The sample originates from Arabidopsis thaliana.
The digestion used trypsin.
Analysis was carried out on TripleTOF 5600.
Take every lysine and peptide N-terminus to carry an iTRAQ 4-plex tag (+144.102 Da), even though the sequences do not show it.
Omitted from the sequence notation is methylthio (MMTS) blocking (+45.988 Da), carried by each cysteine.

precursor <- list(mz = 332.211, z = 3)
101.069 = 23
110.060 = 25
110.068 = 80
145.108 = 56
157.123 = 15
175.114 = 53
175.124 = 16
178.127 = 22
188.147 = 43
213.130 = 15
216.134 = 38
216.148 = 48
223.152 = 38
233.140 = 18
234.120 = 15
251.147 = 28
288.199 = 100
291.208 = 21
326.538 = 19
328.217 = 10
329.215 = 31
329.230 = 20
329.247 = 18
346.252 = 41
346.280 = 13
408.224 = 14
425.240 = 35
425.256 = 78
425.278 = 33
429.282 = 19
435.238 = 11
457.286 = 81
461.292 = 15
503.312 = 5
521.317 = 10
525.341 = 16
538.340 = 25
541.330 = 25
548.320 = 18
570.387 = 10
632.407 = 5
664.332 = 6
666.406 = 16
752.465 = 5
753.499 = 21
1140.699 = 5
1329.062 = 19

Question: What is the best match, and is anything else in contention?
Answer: AIQLHLR
P(correct): 0.99

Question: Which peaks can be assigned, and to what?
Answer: [(175.114, "y1"), (288.199, "y2"), (425.256, "y3"), (213.130, "y3²⁺"), (538.340, "y4"), (666.406, "y5"), (216.148, "b1"), (329.230, "b2"), (457.286, "b3"), (408.224, "y3-NH3"), (521.317, "y4-NH3"), (188.147, "a1"), (326.538, "parent-NH3³⁺"), (101.069, "Imm-Q"), (110.068, "Imm-H"), (145.108, "cleaved tag")]

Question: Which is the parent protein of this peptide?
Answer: Probable inactive ATP-dependent zinc metalloprotease FTSHI 5, chloroplastic (FTSHI5, F4J3N2), residues 450 to 456; it is shared, with other genes numbering 4.